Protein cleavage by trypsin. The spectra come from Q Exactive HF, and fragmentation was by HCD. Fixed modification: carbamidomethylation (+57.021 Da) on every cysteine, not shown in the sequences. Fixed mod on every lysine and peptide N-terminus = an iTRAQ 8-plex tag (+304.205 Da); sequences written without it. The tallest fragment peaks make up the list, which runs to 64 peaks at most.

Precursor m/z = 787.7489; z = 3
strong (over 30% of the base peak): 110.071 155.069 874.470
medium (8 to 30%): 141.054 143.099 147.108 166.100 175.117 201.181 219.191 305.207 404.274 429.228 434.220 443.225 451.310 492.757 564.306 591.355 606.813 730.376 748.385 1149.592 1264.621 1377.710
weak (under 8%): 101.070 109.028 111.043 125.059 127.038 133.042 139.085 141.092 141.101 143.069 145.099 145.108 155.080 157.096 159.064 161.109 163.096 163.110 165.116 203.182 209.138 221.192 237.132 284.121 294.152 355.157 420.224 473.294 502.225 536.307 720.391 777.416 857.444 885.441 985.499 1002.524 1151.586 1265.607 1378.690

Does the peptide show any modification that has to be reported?
None to report.

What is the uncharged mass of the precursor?
Using (m/z − 1.00728) × 3, the mass is 2360.225 Da.

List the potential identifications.
#1 VCPSHVLDFQPGEAFVVR 0.99

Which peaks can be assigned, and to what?
175.117 y1 | 591.355 y5 | 720.391 y6 | 777.416 y7 | 874.470 y8 | 1002.524 y9 | 1149.592 y10 | 1264.621 y11 | 1377.710 y12 | 404.274 b1 | 564.306 b2 | 748.385 b4 | 885.441 b5 | 443.225 b5++ | 492.757 b6++ | 606.813 b8++ | 857.444 y8-NH3 | 429.228 y8-NH3++ | 985.499 y9-NH3 | 730.376 b4-H2O | 434.220 b5-H2O++ | 536.307 a2 | 155.080 internal-PG | 209.138 internal-HV-CO | 237.132 internal-HV | 284.121 internal-PGE | 355.157 internal-PGEA | 502.225 internal-PGEAF | 101.070 immonium Q | 110.071 immonium H | 133.042 immonium C(cam) | 305.207 whole tag

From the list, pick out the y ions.
y1, y5, y6, y7, y8, y9, y10, y11 and y12.

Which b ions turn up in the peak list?
b1, b2, b4, b5, b6 and b8.

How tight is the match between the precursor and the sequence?
The expected m/z is 787.7491, making the error -0.2 ppm.